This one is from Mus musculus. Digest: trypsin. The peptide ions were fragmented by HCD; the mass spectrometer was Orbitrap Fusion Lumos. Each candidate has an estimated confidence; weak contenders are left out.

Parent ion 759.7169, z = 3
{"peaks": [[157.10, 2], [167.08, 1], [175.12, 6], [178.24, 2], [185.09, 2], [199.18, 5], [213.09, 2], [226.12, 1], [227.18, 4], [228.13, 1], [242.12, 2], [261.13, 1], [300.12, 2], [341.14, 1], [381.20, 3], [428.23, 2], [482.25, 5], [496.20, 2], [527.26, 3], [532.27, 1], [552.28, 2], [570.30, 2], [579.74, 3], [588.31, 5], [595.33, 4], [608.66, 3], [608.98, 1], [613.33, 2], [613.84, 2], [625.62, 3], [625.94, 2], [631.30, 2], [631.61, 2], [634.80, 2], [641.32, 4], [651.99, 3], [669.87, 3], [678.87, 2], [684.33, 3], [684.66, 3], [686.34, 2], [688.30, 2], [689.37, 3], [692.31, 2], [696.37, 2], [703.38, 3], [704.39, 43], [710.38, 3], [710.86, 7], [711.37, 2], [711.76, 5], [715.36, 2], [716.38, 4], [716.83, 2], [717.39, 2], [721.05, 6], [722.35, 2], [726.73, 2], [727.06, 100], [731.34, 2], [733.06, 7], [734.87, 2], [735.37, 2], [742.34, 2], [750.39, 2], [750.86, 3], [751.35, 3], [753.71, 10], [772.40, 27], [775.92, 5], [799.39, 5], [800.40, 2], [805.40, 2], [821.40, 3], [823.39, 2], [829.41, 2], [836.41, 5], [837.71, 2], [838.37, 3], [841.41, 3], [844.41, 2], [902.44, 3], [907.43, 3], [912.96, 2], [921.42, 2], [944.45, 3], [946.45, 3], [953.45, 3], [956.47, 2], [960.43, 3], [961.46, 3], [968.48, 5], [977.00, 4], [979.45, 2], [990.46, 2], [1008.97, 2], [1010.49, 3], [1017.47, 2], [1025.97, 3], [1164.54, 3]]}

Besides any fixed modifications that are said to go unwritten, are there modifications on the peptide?
Yes. What should be reported: phosphorylation on S12.

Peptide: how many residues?
The peptide is 19 residues long.

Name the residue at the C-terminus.
R, arginine.

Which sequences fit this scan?
LLEGEEERLRLS[Phospho]PSPTSQR (0.99)

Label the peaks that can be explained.
y_1 = 175.12, y_5 = 588.31, y_7 = 772.40, y_16++ = 961.46, y_17++ = 1025.97, b_2 = 227.18, b_8 = 956.47, b_10++ = 613.33, b_11++ = 669.87, b_16++ = 944.45, y_5-H2O = 570.30, y_8-H3PO4 = 841.41, y_17-H3PO4++ = 977.00, y_17-NH3++ = 1017.47, b_12-H3PO4++ = 704.39, b_14-H2O++ = 836.41, b_17-NH3++ = 979.45, a_2 = 199.18, precursor-H3PO4+++ = 727.06, precursor-H2O+++ = 753.71, internal PS-CO = 157.10, internal PS-H2O = 167.08, internal PS = 185.09, b_10++ isotope = 613.84